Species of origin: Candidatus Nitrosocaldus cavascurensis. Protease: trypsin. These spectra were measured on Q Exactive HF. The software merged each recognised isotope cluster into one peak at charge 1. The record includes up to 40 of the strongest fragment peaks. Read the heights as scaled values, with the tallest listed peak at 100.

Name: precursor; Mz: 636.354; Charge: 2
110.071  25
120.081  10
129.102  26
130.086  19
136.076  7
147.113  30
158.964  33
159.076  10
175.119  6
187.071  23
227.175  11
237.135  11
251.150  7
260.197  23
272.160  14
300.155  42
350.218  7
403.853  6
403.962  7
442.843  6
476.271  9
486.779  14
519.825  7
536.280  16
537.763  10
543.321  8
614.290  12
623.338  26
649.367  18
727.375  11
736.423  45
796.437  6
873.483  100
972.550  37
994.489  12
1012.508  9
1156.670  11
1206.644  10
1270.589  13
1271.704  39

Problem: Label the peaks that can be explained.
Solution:
110.071 → immonium H
120.081 → immonium F
129.102 → y1-H2O
130.086 → y1-NH3
147.113 → y1
159.076 → a2
187.071 → b2
237.135 → internal VH
251.150 → internal HL
260.197 → y2
272.160 → a3
300.155 → b3
350.218 → internal IVH
476.271 → y4
486.779 → y8++
536.280 → b5
543.321 → y9++
623.338 → y5
649.367 → b6
736.423 → y6
796.437 → b7
873.483 → y7
972.550 → y8
994.489 → b9-H2O
1012.508 → b9
1156.670 → y10
1271.704 → prec

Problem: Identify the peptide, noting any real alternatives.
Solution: DAIVHLFSELK
Estimated confidence: 0.99

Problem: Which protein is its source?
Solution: Putative radical SAM domain protein (NCAV_0861, A0A2K5AQV2), residues 286 to 296.

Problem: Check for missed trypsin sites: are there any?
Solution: No, none.

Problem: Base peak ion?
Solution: That peak, m/z 873.483, is y7: the last 7 residues (HLFSELK), charge 1+.